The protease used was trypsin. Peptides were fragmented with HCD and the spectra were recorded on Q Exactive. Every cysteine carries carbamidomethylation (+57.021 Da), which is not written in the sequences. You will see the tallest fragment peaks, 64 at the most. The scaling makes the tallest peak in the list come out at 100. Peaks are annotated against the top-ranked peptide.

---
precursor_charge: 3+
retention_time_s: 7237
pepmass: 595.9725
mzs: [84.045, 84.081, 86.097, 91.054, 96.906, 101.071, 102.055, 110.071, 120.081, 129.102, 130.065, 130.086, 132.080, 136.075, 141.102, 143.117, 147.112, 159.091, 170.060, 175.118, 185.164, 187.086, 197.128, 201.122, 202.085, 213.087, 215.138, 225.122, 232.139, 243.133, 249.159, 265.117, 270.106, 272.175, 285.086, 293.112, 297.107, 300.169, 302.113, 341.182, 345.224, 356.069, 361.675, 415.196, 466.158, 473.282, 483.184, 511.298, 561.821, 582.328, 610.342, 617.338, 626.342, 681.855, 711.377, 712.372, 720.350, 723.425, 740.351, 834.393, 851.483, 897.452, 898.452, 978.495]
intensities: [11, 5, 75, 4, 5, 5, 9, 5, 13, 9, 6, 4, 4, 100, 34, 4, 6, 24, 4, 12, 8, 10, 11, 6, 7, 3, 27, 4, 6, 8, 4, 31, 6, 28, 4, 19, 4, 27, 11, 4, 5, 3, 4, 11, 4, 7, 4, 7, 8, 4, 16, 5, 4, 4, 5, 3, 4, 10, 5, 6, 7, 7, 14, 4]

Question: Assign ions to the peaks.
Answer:
84.045,immonium E-H2O
86.097,immonium L/I
101.071,immonium Q
102.055,a1
110.071,immonium H
136.075,immonium Y
175.118,y1
215.138,a2
225.122,b2-H2O
232.139,y2
243.133,b2
265.117,internal YE-CO
293.112,internal YE
345.224,y3
473.282,y4
511.298,y9++
561.821,y10++
610.342,y5
617.338,y11-H2O++
626.342,y11++
681.855,y12-H2O++
723.425,y6
851.483,y7

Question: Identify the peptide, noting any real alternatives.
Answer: ELYEETGLQLHQLGR
Est. probability: 0.90
Also possible: nothing close

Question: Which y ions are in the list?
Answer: y1, y2, y3, y4, y5, y6, y7, y9, y10 and y11.